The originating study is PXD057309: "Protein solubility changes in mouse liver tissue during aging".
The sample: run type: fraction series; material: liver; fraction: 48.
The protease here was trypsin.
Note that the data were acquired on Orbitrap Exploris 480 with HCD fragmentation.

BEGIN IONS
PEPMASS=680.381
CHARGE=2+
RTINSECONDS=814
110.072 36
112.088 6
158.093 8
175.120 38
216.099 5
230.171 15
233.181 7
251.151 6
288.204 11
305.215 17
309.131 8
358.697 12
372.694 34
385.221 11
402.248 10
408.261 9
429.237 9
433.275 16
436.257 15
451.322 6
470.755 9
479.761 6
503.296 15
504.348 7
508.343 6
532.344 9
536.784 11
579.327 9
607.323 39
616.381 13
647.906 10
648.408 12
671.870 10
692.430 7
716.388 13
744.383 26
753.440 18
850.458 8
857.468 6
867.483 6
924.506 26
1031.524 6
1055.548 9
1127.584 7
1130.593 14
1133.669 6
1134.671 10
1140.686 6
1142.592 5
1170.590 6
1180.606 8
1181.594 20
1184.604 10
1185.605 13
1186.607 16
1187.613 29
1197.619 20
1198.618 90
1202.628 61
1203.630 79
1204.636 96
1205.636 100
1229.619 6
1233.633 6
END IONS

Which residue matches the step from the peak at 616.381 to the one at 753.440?
Gap: 137.059 | Match: histidine (H) | Residue mass: 137.059

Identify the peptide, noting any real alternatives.
(tmtpro)-MGNHLTNLR [99%]

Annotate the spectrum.
ion	m/z
immonium H	110.072
immonium R-17	112.088
y(1)-17	158.093
y(1)	175.120
y(2)	288.204
intact tag	305.215
internal GNH	309.131
b(4)^2	372.694
y(3)-17	385.221
y(3)	402.248
a(1)	408.261
b(5)^2	429.237
b(1)	436.257
b(6)-18^2	470.755
b(6)^2	479.761
y(4)	503.296
b(7)^2	536.784
a(3)	579.327
b(3)	607.323
y(5)	616.381
prec-17^2	671.870
a(4)	716.388
b(4)	744.383
y(6)	753.440
y(7)-17	850.458
b(5)	857.468
y(7)	867.483
y(8)	924.506

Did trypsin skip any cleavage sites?
There are none.